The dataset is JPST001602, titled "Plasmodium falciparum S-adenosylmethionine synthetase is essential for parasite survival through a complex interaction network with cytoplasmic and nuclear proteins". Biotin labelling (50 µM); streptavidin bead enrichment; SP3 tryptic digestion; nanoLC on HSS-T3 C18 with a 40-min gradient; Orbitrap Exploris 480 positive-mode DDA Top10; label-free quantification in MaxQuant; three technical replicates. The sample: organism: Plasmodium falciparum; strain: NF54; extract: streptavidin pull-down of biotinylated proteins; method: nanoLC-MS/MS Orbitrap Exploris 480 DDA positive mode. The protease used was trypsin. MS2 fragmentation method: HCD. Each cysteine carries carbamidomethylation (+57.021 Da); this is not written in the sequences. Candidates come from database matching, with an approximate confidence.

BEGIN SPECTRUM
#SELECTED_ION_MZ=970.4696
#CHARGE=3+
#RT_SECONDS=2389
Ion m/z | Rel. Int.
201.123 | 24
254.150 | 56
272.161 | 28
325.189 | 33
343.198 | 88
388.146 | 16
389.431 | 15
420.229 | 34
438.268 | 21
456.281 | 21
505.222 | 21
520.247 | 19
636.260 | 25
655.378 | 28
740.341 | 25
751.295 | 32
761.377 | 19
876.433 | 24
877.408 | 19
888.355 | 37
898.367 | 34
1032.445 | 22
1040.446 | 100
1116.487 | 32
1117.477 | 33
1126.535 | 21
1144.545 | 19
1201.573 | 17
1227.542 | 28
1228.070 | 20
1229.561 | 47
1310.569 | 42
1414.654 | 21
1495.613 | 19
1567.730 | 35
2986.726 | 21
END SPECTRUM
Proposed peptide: ASIALPDVHAGYGFSIGNVAAFDMDNEK
Probability: 90%
Lower-ranked matches: n/a
Mods: none
Formula: C129H193N33O42S
Precursor error: +5.8 ppm
Intensity explained: 50%
Peak labels: {"int SI": 201.123, "b3-H2O": 254.150, "b3": 272.161, "b4-H2O": 325.189, "b4": 343.198, "b5-H2O": 438.268, "b5": 456.281, "y4": 505.222, "y5": 636.260, "y6": 751.295, "y7": 898.367, "y9": 1040.446, "y23++": 1227.542, "y12": 1310.569}